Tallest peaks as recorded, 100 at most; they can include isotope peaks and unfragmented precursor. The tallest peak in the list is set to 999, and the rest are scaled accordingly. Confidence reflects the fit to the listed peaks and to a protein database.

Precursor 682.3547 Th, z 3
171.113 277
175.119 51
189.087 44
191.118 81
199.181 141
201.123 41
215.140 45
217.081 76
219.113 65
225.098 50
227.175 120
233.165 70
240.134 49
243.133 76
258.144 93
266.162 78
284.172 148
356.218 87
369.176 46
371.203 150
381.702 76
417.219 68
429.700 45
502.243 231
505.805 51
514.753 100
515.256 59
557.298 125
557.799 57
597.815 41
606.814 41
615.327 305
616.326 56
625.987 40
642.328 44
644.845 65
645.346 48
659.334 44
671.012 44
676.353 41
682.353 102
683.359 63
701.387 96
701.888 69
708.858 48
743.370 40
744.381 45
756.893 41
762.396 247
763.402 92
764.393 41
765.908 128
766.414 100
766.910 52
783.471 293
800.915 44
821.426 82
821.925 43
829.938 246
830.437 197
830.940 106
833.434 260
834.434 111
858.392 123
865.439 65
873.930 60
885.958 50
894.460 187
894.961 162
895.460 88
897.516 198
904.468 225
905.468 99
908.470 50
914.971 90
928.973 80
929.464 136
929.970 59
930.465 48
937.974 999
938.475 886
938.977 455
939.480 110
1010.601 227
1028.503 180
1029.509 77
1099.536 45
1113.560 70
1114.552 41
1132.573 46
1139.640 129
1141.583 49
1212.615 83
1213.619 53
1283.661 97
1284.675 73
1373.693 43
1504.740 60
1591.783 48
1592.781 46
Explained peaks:
284.172,y(2) +HK
371.203,y(3) +S
502.243,y(4) +M
615.327,y(5) +I
762.396,y(6) +F
381.702,y(6)²⁺
833.434,y(7) +A
417.219,y(7)²⁺
904.468,y(8) +A
1132.573,y(10) +DL
644.845,y(11)²⁺ +R
701.387,y(12)²⁺ +L
765.908,y(13)²⁺ +E
829.938,y(14)²⁺ +Q
894.460,y(15)²⁺ +E
937.974,y(16)²⁺ +S
171.113,b(2) +GL
258.144,b(3) +S
1028.503,b(9)
514.753,b(9)²⁺
1141.583,b(10) +L
1212.615,b(11) +A
606.814,b(11)²⁺
1283.661,b(12) +A
642.328,b(12)²⁺
266.162,y(2)-H2O
744.381,y(6)-H2O
821.426,y(14)-NH3²⁺
928.973,y(16)-H2O²⁺
929.464,y(16)-NH3²⁺
240.134,b(3)-H2O
369.176,b(4)-H2O
597.815,b(11)-H2O²⁺
676.353,prec-H2O³⁺
682.353,prec³⁺
189.087,int SE-CO
191.118,int AF-CO
201.123,int LS
215.140,int EL-CO
217.081,int SE
219.113,int AF
225.098,int SH
243.133,int EL
515.256,b(9)²⁺ isotope
616.326,y(5) isotope
645.346,y(11)²⁺ isotope
701.888,y(12)²⁺ isotope
763.402,y(6) isotope
766.414,y(13)²⁺ isotope
766.910,y(13)²⁺ 2nd isotope
821.925,y(14)-NH3²⁺ isotope
830.437,y(14)²⁺ isotope
830.940,y(14)²⁺ 2nd isotope
834.434,y(7) isotope
894.961,y(15)²⁺ isotope
895.460,y(15)²⁺ 2nd isotope
905.468,y(8) isotope
929.970,y(16)-NH3²⁺ isotope
930.465,y(16)-NH3²⁺ 2nd isotope
938.475,y(16)²⁺ isotope
938.977,y(16)²⁺ 2nd isotope
939.480,y(16)²⁺ 3rd isotope
1029.509,b(9) isotope
1213.619,b(11) isotope
1284.675,b(12) isotope
Best hit: GLSEQELRDLAAFIMSHK - 99%
Modified residues: none
Chemical formula: C89H145N25O28S
Calculated mass: 2044.0412 Da
Mass error: +0.5 ppm
Explained intensity: 76%
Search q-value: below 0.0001
Taxon: Aquifex aeolicus
Measured neutral mass: 2044.042 Da
Order taken from the database: G1-L2, H17-K18

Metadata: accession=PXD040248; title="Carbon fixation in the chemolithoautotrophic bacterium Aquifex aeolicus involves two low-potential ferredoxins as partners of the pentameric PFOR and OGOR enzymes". Species: Aquifex aeolicus. Recorded for this sample: strain: VF5; material: cells; medium: SME mineral medium with H2/CO2 and thiosulfate; time: late exponential phase; extract: soluble fraction. Peptides were generated by digestion with trypsin. These are HCD spectra acquired on Q Exactive.